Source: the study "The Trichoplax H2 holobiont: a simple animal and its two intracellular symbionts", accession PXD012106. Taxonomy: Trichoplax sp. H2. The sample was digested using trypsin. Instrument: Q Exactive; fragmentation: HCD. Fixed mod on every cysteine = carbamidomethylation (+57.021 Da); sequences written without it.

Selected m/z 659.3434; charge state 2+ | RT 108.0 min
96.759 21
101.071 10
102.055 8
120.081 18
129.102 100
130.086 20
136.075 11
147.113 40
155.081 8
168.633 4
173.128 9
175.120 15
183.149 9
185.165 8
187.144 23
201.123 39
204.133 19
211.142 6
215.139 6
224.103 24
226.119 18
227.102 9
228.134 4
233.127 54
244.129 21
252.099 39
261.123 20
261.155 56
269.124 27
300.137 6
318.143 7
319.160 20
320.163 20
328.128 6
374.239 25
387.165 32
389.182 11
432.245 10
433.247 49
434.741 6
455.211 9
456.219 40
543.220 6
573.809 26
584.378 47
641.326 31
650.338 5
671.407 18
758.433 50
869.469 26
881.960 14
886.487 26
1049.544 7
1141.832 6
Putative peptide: NGPYQSSPLLNK
Match confidence: 0.99
Chemical formula: C58H92N16O19
Bonds covered: 9 of 11
Protein: Cubilin (TRIADDRAFT_53561, B3RPJ1)
Observed mass: 1316.672 Da
Order not shown by the fragments: N1-G2, P8-L9
Fragment assignments: imm. Q 101.071, y1-H2O 129.102, y1-NH3 130.086, imm. Y 136.075, y1 147.113, y2-NH3 244.129, b3-NH3 252.099, y2 261.155, b3 269.124, GPY internal 318.143, y3 374.239, PYQ internal 389.182, y8-H2O^2 434.741, b5-NH3 543.220, y10^2 573.809, y5 584.378, p-H2O^2 650.338, y6 671.407, y7 758.433, y8-NH3 869.469, y8 886.487